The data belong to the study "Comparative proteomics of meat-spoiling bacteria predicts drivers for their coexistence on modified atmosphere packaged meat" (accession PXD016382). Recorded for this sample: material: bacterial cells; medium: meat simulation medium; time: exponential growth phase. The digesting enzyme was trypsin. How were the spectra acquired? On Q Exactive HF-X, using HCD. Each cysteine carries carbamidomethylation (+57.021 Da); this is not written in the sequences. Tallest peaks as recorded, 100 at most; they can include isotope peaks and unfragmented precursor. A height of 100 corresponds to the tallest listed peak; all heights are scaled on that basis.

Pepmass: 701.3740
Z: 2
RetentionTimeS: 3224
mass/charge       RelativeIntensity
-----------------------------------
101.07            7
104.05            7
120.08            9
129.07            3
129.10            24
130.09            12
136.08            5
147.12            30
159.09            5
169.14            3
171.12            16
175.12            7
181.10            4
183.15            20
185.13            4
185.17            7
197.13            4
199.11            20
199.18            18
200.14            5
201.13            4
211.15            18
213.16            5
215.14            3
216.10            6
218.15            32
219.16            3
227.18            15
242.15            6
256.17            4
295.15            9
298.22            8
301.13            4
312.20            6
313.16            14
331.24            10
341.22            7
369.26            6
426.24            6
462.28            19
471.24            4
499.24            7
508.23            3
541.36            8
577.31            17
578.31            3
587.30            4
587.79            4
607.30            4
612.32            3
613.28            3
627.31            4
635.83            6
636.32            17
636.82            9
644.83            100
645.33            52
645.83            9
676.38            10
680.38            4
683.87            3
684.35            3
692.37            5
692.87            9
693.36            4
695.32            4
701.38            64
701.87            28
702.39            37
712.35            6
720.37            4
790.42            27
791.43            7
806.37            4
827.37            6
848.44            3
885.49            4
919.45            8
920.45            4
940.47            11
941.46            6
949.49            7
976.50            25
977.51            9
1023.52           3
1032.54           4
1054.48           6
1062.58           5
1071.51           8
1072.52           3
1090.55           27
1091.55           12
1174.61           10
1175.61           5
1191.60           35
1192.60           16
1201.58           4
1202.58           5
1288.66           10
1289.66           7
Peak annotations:
  147.12 y1
  218.15 y2
  331.24 y3
  462.28 y4
  577.31 y5
  676.38 y6
  790.42 y7
  976.50 y8
  1090.55 y9
  1191.60 y10
  1288.66 y11
  644.83 y11^2
  211.15 b2
  312.20 b3
  426.24 b4
  612.32 b5
  940.47 b8
  1071.51 b9
  129.10 y1-18
  130.09 y1-17
  200.14 y2-18
  201.13 y2-17
  587.30 y10-18^2
  635.83 y11-18^2
  636.32 y11-17^2
  1054.48 b9-17
  183.15 a2
  692.37 precursor-18^2
  701.38 precursor^2
  171.12 int(PT-28)
  181.10 int(PT-18)
  185.13 int(LA)
  199.11 int(PT)
  216.10 int(TN)
  295.15 int(PTN-18)
  301.13 int(NW)
  313.16 int(PTN)
  499.24 int(PTNW)
  613.28 int(PTNWN)
  712.35 int(PTNWNV)
  104.05 imm(M)
  159.09 imm(W)
  219.16 y2 iso1
  578.31 y5 iso1
  587.79 y10-18^2 iso1
  636.82 y11-17^2 iso1
  645.33 y11^2 iso1
  645.83 y11^2 iso2
  701.87 precursor^2 iso1
  791.43 y7 iso1
  977.51 y8 iso1
  1072.52 b9 iso1
  1091.55 y9 iso1
  1192.60 y10 iso1
  1289.66 y11 iso1
Proposed sequence: IPTNWNVDMLAK
Probability correct: 0.99
Competing matches: none in contention
Chemical formula: C63H100N16O18S; Precursor mass error: +15.1 ppm; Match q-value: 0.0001; Source protein: RNA methyltransferase (rlmBB, A0A1D2LU52); Precursor neutral mass: 1400.733 Da; Residues the ladder does not order: none